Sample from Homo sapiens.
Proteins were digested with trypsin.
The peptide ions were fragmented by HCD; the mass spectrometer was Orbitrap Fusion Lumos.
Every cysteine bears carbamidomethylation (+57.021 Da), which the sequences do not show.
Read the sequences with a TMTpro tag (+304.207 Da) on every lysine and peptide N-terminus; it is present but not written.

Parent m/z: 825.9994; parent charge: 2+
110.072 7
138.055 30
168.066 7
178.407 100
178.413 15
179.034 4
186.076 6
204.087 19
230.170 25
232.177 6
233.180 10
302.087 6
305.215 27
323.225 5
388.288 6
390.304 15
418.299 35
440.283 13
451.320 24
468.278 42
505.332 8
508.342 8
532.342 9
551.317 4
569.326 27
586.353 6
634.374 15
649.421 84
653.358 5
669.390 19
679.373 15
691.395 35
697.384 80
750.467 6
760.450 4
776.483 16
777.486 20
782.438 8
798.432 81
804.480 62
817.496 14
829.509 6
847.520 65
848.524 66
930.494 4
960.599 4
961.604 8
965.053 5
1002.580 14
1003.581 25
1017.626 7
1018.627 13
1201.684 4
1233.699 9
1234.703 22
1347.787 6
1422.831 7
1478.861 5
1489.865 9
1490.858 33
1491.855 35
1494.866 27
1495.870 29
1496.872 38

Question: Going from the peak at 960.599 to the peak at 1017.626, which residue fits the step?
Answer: The separation is 57.027, consistent with glycine (G) at residue mass 57.021.

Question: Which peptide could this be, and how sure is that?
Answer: ISEGLPTPTK, high

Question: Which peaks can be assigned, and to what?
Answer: 451.320: y1, 649.421: y3, 750.467: y4, 847.520: y5, 960.599: y6, 1017.626: y7, 1233.699: y9, 418.299: b1, 505.332: b2, 634.374: b3, 691.395: b4, 804.480: b5, 1002.580: b7, 829.509: y5-H2O, 390.304: a1, 776.483: a5, 305.215: tag ion, 848.524: y5 13C

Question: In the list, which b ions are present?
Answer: b1, b2, b3, b4, b5 and b7.